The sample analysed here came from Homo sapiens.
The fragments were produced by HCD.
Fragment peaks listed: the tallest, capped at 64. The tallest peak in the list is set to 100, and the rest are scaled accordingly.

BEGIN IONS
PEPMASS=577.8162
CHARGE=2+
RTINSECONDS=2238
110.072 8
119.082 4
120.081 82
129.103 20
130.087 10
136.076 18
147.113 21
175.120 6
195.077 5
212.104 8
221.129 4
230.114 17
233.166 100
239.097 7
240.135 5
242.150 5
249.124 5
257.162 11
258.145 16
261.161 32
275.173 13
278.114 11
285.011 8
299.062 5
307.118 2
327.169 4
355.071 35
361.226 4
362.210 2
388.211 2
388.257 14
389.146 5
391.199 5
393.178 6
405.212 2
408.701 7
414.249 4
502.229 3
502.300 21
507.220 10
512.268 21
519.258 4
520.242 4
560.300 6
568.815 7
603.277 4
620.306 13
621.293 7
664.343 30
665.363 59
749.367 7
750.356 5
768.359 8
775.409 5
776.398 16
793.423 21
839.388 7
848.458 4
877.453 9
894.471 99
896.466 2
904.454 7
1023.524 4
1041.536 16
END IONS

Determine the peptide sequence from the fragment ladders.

For precursor m/z 577.8162 and charge 2+: neutral mass 1153.618 Da.

The y series is read from the C-terminus and starts from water plus a proton (19.018):
y1 147.113: +128.095 = K
y2 275.173: +128.060 = Q
y3 388.257: +113.084 = L/I
y4 502.300: +114.043 = N
y5 665.363: +163.063 = Y
y6 793.423: +128.060 = Q
y7 894.471: +101.048 = T
y8 1041.536: +147.065 = F
From: last y ion; to: whole peptide (MH+); difference: 113.09 = L/I

b-ion series, N-terminus onward, starting at 1.007 (a proton):
b2 261.161: +260.154 = tentatively F + L/I, order unknown
b3 362.210: +101.049 = T

The assignment is LFTQYNIQK, and calculation gives its mass as 1153.613 Da. Telling L from I takes more than these masses.

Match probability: 0.99
Peak labels: 147.113 y1; 275.173 y2; 388.257 y3; 502.300 y4; 665.363 y5; 793.423 y6; 894.471 y7; 1041.536 y8; 261.161 b2; 362.210 b3; 129.103 y1-H2O; 130.087 y1-NH3; 257.162 y2-H2O; 258.145 y2-NH3; 776.398 y6-NH3; 1023.524 y8-H2O; 512.268 y8-H2O++; 749.367 b6-H2O; 233.166 a2; 568.815 precursor-H2O++; 212.104 int. TQ-H2O; 221.129 int. FT-CO; 230.114 int. TQ; 242.150 int. IQ; 249.124 int. FT; 278.114 int. YN; 391.199 int. YNI; 393.178 int. TQY; 507.220 int. TQYN; 519.258 int. QYNI; 120.081 immonium F; 136.076 immonium Y